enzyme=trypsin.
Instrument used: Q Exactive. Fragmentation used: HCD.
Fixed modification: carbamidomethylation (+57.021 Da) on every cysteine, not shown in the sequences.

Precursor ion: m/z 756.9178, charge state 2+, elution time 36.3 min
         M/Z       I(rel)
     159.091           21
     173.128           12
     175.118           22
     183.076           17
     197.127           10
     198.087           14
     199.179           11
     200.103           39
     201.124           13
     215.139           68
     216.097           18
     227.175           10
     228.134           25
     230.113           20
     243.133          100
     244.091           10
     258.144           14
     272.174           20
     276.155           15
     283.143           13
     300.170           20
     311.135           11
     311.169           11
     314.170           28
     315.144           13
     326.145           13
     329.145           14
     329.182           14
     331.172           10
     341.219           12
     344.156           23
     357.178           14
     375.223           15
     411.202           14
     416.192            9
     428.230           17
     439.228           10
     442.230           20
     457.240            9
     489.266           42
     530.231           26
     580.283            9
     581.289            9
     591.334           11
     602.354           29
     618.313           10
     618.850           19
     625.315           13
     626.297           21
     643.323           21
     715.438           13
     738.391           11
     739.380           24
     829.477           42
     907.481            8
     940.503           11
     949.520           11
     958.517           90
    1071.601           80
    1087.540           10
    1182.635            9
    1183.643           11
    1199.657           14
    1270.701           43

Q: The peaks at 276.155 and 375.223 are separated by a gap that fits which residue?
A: A gap of 99.068 fits valine (V), residue mass 99.068.

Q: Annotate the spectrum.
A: internal LL-CO = 199.18, internal AQ = 200.10, a2 = 215.14, internal EN-CO = 216.10, internal LL = 227.18, internal NL = 228.13, b2 = 243.13, internal EN = 244.09, y2-H2O = 258.14, y2 = 276.16, internal EAQ-H2O = 311.14, b3 = 314.17, internal EAQ = 329.15, internal NLL = 341.22, internal IEN = 357.18, y3 = 375.22, b4 = 442.23, y4 = 489.27, y10-H2O++ = 591.33, y5 = 602.35, y6 = 715.44, y7 = 829.48, y8-H2O = 940.50, y8 = 958.52, y9 = 1071.60, y10-NH3 = 1182.64, y10-NH3 13C = 1183.64, y10 = 1199.66, y11 = 1270.70

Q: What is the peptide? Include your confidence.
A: LEAQIENLLNVEK
Posterior probability: 99%
Not ruled out: none found

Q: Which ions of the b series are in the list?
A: b2, b3 and b4.

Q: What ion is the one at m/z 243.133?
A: m/z 243.133 corresponds to b2, i.e. the first 2 residues (LE), charge 1+.